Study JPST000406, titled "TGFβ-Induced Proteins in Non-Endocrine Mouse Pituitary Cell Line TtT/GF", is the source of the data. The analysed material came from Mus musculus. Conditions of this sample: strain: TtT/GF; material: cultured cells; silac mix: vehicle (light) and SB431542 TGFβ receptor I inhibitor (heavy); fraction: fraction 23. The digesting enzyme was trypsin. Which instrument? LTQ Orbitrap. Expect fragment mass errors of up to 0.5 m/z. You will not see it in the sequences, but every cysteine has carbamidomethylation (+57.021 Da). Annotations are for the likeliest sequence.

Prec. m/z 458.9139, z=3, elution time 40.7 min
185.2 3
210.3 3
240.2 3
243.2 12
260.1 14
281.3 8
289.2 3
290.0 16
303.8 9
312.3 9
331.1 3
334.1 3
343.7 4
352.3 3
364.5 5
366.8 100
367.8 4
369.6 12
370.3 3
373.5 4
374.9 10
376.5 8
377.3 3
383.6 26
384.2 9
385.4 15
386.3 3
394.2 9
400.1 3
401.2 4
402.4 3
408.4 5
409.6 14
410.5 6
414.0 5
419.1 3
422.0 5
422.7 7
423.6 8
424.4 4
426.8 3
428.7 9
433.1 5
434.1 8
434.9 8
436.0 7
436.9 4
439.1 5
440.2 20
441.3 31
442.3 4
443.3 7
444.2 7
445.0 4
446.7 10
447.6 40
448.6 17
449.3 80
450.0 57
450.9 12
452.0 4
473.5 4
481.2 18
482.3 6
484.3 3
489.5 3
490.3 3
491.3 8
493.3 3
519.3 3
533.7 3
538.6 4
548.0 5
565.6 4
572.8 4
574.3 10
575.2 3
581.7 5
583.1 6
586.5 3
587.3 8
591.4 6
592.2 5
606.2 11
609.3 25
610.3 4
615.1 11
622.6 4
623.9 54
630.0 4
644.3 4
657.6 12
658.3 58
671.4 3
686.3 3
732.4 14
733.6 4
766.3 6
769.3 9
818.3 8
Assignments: b_6^2 303.8, b_7^2 383.6, y_7^2 385.4, y_4 394.2, y_12^3 440.2, b_8^2 447.6, y_5 481.2, y_5 M+1 482.3, b_5 493.3, y_10^2 or b_11-H2O^2 574.3, b_6 606.2, y_6 609.3, y_6 M+1 610.3, y_11^2 623.9, b_7 766.3, y_7 769.3
Suggested sequence: GAVHQLCQSLAGK[Label:13C(6)] [firm]
Modified residues: a heavy SILAC label on K13 | Formula: C51[13C]6H97N19O18S | Theoretical neutral mass: 1373.7181 Da | Backbone bonds with an ion: 7 of 12 | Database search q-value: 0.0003 | Taxon: Mus musculus | Residues whose order the peaks leave open: V3-Q5, L10-K13